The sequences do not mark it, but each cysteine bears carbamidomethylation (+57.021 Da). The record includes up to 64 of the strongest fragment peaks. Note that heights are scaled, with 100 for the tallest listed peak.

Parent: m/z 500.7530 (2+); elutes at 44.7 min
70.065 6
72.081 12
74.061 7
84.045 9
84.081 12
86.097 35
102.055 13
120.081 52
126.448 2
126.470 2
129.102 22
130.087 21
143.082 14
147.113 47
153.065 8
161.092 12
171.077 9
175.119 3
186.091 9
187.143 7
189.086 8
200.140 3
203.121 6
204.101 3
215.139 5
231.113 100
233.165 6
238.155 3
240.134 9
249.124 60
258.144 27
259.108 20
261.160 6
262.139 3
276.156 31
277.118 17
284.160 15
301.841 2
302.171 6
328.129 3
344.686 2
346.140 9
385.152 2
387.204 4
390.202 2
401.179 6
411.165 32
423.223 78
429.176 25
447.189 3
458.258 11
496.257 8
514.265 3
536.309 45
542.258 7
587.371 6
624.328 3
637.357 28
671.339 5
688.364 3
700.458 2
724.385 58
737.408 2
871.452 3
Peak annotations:
74.06 imm T
84.05 imm E-18
84.08 imm K-17
86.10 imm L/I
102.06 a(1)
120.08 imm F
129.10 y(1)-18
130.09 y(1)-17
147.11 y(1)
161.09 internal-ST-28
171.08 internal-ST-18
187.14 internal-TI-28
189.09 internal-ST
215.14 internal-TI
233.17 internal-IF-28
249.12 a(2)
258.14 y(2)-18
259.11 b(2)-18
261.16 internal-IF
276.16 y(2)
277.12 b(2)
284.16 internal-STI-18
302.17 internal-STI
346.14 b(3)-18
390.20 internal-IFE
423.22 y(3)
447.19 b(4)-18
536.31 y(4)
637.36 y(5)
724.39 y(6)
871.45 y(7)
Candidate: EFSTIFEK
Estimated confidence: 99%
Other possibilities: none close
Modifications: none
Precursor neutral mass: 999.491 Da
Order not fixed by the main ion series: none

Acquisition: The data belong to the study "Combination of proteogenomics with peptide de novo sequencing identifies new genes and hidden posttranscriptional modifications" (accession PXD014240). Organism(s): Sordaria macrospora. Digestion: trypsin.